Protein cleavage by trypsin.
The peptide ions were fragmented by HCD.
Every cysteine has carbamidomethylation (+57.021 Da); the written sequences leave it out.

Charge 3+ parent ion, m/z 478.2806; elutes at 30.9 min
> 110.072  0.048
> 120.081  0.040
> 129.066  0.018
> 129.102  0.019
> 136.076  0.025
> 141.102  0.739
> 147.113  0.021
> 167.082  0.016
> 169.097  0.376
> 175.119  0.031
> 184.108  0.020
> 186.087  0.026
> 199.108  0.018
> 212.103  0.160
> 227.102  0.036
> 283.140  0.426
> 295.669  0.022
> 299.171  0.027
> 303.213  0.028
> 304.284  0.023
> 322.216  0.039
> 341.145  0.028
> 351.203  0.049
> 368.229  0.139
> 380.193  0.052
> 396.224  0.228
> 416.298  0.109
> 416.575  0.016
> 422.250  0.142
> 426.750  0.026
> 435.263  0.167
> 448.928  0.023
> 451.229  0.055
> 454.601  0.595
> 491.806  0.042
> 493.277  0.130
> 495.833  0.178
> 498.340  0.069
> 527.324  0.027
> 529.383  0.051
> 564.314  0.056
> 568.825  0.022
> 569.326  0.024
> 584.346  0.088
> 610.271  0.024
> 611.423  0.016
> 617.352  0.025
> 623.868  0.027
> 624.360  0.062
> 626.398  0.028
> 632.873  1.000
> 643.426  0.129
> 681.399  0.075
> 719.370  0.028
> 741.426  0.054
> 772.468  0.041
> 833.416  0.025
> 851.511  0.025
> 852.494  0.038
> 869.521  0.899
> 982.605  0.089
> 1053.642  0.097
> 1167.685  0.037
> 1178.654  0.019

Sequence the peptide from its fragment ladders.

The neutral mass of the precursor (m/z 478.2806, 3+) is 1431.820 Da.

y-ion series, C-terminus onward, starting at 19.018 (water plus a proton):
y1 147.113: +128.095 = K
y2 303.213: +156.100 = R
y3 416.298: +113.085 = L/I
y4 529.383: +113.085 = L/I
y5 643.426: +114.043 = N
y6 772.468: +129.042 = E
y7 869.521: +97.053 = P
y8 982.605: +113.084 = L/I
y9 1053.642: +71.037 = A
y10 1167.685: +114.043 = N
From the final y ion to the full peptide (MH+): 265.14 = possibly H + K

b ladder from the N-terminus, baseline proton = 1.007:
b2 169.097: +168.090 = possibly A + P
b4 380.193: +211.096 = possibly N + P
b5 451.229: +71.036 = A
b6 564.314: +113.085 = L/I

Between the cleavages of b 169.097 and y 1167.685, by the precursor mass: 97.05 = P

So far the sequence reads [168.090 Da]PNALPENLLRK, with masses in place of the unread parts. L stands for leucine or isoleucine, which have the same mass.

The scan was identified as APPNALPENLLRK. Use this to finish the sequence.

Gap 168.090 -> AP (168.090)
Calculated mass 1431.820 Da; observed 1431.820 Da.

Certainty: high
Assigned peaks:
129.102 y1-H2O
141.102 a2
147.113 y1
169.097 b2
184.108 PN-CO internal
186.087 NA internal
199.108 PE-CO internal
212.103 PN internal
227.102 PE internal
283.140 PNA internal
299.171 NAL internal
303.213 y2
322.216 y5++
341.145 PEN internal
380.193 b4
396.224 PNAL internal
416.298 y3
422.250 y11+++
426.750 y7-NH3++
435.263 y7++
451.229 b5
454.601 y12+++
491.806 y8++
493.277 PPNAL internal
527.324 y9++
529.383 y4
564.314 b6
584.346 y10++
623.868 y11-H2O++
624.360 y11-NH3++
626.398 y5-NH3
632.873 y11++
643.426 y5
681.399 y12++
772.468 y6
851.511 y7-H2O
852.494 y7-NH3
869.521 y7
982.605 y8
1053.642 y9
1167.685 y10